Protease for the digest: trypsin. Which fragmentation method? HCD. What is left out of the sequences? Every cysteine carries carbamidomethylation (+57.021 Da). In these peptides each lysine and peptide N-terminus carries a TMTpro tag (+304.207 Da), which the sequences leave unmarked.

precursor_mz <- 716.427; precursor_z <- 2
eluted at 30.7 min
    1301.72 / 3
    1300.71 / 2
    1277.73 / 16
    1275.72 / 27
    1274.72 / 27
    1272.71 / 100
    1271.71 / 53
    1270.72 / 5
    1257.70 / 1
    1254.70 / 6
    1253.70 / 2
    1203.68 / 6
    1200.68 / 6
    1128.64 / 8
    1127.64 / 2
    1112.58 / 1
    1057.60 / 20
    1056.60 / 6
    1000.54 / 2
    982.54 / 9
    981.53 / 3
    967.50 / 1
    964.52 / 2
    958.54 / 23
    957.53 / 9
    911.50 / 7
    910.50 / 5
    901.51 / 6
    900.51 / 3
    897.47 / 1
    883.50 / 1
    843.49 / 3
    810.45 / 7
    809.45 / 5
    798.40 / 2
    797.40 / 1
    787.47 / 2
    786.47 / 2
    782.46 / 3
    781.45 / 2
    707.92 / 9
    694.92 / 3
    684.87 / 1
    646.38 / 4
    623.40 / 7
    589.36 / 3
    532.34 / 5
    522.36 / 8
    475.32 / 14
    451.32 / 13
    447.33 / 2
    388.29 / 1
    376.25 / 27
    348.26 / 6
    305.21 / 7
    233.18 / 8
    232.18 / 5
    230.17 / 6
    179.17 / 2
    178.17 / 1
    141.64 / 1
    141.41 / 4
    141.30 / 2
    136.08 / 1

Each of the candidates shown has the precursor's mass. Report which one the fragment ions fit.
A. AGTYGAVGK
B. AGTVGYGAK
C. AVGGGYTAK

Answer: C
Matched ions (b and y): 4 for A, 6 for B and 16 for C.

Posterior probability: 99%
Fragment annotation:
451.32 y1
522.36 y2
623.40 y3
786.47 y4
843.49 y5
900.51 y6
957.53 y7
1056.60 y8
376.25 b1
475.32 b2
532.34 b3
589.36 b4
646.38 b5
809.45 b6
910.50 b7
981.53 b8
348.26 a1
447.33 a2
781.45 a6
136.08 imm(Y)
305.21 cleaved tag